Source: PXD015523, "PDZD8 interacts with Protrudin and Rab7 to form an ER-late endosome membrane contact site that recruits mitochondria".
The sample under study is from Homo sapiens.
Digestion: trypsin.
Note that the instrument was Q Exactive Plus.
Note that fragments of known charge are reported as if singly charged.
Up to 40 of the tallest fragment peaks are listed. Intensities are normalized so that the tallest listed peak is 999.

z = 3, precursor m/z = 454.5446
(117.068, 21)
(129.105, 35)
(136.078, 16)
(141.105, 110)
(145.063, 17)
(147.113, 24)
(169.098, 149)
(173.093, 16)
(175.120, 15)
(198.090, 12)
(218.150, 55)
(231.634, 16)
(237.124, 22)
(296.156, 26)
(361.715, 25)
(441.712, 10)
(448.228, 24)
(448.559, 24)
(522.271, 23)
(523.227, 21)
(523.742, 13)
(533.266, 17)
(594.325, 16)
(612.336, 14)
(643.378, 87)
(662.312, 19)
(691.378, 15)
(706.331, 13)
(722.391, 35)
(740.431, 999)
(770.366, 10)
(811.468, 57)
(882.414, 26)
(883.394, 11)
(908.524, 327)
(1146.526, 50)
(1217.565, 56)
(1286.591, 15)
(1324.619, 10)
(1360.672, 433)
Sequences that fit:
1. GSATYC(+57.02)TVC(+57.02)SKK (prob. 90%)
Molecular formula: C55H92N16O20S2
Calculated monoisotopic mass: 1360.6115 Da
Backbone bonds with an ion: 6 of 11
From protein: Cytoplasmic 60S subunit biogenesis factor ZNF622 (ZNF622, Q969S3)
Protein positions: 64-75
Order taken from the database: G1-S2, T4-Y5, T7-V8, C9-K11
Explained peaks:
| m/z | ion |
|---|---|
| 147.113 | y1 |
| 522.271 | y4 |
| 722.391 | y6 |
| 882.414 | y7 |
| 441.712 | y7^2+ |
| 1146.526 | y9 |
| 1217.565 | y10 |
| 145.063 | b2 |
| 1286.591 | y11-H2O |
| 198.090 | b3-H2O |
| 136.078 | imm Y |